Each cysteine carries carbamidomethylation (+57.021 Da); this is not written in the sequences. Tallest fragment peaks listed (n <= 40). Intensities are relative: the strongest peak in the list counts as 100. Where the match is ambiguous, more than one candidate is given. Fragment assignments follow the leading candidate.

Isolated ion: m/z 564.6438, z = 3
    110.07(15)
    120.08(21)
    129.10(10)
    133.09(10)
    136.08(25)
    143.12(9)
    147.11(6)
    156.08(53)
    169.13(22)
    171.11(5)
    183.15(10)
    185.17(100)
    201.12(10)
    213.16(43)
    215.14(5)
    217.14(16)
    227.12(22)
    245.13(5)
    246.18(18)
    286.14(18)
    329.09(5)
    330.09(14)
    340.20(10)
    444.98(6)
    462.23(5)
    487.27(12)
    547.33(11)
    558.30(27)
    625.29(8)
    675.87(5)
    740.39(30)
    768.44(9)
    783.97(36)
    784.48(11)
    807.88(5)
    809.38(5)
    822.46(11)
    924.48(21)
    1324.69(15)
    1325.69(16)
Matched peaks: 156.08 y1, 227.12 y2, 340.20 y3, 487.27 y4, 558.30 y5, 768.44 y7, 675.87 y12++, 740.39 y13++, 213.16 b2, 924.48 b8, 185.17 a2, 110.07 Imm-H, 120.08 Imm-F
Assignment: VLEARPEEPIAFLAH
ID confidence: confident, 99%
Chemical formula: C78H122N20O22
Theoretical neutral mass: 1690.9043 Da
Explained intensity: 54%
Protein match: Tubulin polyglutamylase complex subunit 1 (TPGS1, Q6ZTW0)
Species: Homo sapiens
Residues whose order the peaks leave open: V1-L2, A4-E8, P9-I10

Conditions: Sample source (organism): Homo sapiens. Fragmented by HCD.